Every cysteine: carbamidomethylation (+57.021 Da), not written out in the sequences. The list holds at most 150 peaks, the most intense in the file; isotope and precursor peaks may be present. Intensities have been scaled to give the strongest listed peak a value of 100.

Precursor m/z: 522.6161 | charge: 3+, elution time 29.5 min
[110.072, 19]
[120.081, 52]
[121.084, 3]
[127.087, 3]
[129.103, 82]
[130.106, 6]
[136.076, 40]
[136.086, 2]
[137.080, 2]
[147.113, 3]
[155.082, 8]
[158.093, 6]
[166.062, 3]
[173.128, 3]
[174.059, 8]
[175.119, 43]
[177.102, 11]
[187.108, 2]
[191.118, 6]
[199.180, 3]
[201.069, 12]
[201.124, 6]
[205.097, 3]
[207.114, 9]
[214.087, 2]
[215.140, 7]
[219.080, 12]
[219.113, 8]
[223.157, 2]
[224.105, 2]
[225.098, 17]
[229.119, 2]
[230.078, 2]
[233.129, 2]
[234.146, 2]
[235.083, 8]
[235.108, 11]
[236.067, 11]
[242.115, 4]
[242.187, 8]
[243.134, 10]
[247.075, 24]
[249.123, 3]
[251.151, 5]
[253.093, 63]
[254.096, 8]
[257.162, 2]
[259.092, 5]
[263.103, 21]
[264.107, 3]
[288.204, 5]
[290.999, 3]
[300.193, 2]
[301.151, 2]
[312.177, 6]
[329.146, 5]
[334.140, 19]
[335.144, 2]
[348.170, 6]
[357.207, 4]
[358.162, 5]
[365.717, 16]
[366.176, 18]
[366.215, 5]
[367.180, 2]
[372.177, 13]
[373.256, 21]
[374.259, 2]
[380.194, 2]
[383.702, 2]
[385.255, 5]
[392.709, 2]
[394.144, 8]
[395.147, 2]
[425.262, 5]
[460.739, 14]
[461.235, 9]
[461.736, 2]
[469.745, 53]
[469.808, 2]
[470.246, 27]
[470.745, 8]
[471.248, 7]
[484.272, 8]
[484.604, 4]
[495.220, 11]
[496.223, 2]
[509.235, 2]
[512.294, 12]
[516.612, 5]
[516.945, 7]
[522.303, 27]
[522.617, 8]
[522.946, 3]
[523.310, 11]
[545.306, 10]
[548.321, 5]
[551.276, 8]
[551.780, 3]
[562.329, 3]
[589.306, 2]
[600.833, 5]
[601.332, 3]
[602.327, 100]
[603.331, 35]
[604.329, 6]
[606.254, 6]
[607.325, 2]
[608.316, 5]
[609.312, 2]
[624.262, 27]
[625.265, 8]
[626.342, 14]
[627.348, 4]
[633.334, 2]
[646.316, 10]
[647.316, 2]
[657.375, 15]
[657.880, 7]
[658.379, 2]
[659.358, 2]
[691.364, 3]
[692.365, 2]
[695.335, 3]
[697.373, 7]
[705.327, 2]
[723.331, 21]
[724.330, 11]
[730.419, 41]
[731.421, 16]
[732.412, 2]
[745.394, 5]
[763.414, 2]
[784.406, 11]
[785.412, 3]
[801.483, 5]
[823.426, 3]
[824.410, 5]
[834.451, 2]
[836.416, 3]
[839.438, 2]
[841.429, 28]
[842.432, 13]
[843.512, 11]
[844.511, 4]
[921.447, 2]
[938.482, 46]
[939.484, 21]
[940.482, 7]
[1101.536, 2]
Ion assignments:
110.07  imm. H
158.09  y1-NH3
175.12  y1
225.10  a2
230.08  GGD internal
235.08  b2-H2O
253.09  b2
254.10  b2 13C
257.16  y2-NH3
329.15  GGDV internal
348.17  b3-H2O
358.16  EEV internal
365.72  y7^2
366.18  b3
366.22  y7^2 13C
367.18  b3 13C
372.18  LEE internal
373.26  y3
374.26  y3 13C
380.19  HLE internal
471.25  LEEV internal
484.27  y13^3
484.60  y13^3 13C
495.22  b4
496.22  b4 13C
509.24  HLEE internal
516.61  parent-H2O^3
516.95  parent-H2O^3 13C
522.62  parent^3
522.95  parent^3 13C
545.31  y5
600.83  y11^2
601.33  y11^2 13C
602.33  y6
603.33  y6 13C
604.33  y6 13C2
606.25  b5-H2O
624.26  b5
625.27  b5 13C
657.38  y12^2
657.88  y12^2 13C
658.38  y12^2 13C2
695.34  a6
705.33  b6-H2O
723.33  b6
724.33  b6 13C
730.42  y7
731.42  y7 13C
836.42  b7
843.51  y8
844.51  y8 13C
Candidate: DHLEEVLKGGDVVR
Confidence: 99%
Close rivals: none found
Error: +3.5 ppm
Intensity explained: 43%
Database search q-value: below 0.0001
Source protein: Inositol 1,4,5-trisphosphate-gated calcium channel ITPR3 (Itpr3, P70227)
Protein positions: 229-242
Protein's organism: Mus musculus
Measured neutral mass: 1564.826 Da

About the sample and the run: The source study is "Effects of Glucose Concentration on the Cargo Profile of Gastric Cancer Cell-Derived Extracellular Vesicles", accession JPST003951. The sample was sourced from Mus musculus. Sample details: strain: GAN-KP gastric cancer cells; material: extracellular vesicles from conditioned medium. Protease used: trypsin. The data come from Q Exactive.